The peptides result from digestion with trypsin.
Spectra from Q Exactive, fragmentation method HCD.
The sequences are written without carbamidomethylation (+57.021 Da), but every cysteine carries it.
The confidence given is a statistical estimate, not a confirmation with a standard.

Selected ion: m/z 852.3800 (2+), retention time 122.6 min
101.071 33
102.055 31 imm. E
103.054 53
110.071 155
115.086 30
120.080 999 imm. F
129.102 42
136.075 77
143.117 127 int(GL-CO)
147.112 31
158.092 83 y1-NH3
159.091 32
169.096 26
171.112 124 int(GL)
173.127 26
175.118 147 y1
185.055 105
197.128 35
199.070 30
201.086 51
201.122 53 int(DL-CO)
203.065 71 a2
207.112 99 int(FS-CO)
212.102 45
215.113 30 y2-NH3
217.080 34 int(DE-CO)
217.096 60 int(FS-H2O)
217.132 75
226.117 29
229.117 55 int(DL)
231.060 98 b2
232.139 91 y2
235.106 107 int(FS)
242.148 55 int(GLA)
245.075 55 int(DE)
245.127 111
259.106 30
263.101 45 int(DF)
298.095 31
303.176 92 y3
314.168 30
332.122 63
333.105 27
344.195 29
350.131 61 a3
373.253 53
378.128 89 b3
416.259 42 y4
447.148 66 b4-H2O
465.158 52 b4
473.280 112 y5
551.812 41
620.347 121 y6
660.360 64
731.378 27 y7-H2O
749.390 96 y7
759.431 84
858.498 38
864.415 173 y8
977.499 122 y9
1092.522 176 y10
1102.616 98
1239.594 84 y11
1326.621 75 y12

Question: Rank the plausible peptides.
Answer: DDFSFDLDEFGLAGR - confident